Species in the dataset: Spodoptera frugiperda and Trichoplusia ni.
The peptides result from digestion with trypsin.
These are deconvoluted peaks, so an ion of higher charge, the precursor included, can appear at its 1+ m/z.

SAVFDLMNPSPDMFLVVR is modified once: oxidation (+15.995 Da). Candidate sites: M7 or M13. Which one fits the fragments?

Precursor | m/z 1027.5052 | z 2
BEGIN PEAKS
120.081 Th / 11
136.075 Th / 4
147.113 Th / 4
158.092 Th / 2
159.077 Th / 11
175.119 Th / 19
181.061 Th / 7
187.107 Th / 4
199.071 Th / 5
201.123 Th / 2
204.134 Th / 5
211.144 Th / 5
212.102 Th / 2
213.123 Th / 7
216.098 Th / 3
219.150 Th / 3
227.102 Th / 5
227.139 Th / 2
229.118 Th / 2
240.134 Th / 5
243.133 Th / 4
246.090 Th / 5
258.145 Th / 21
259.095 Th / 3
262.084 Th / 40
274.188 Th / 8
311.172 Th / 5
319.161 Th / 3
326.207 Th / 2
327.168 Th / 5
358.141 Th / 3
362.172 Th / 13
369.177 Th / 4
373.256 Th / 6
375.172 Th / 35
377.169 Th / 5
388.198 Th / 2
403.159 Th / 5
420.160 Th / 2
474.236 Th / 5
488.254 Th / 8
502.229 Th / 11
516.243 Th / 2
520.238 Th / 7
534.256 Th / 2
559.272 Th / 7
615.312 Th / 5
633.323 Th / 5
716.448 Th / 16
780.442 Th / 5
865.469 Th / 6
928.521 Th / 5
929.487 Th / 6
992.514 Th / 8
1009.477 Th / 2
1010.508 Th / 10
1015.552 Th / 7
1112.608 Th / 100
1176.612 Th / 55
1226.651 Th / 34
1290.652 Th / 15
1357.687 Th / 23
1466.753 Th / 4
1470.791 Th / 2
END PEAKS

The modification is placed on M13, which gives SAVFDLMNPSPDM[Oxidation]FLVVR. M13 fits y8 at 992.514, y10 at 1176.612 and y11 at 1290.652; the alternative, M7, fails to.

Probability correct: 99%
Interpreted peaks:
1112.608,y10-CH4SO
1176.612,y10
1226.651,y11-CH4SO
1357.687,y12-CH4SO
258.145,b3
175.119,y1
716.448,y6-CH4SO
1290.652,y11
362.172,internal VFD
159.077,b2
502.229,b5-H2O
120.081,F immonium
992.514,y8
274.188,y2
1015.552,y9-CH4SO
520.238,b5
373.256,y3
240.134,b3-H2O
615.312,b6-H2O
928.521,y8-CH4SO
780.442,y6
633.323,b6
158.092,y1-NH3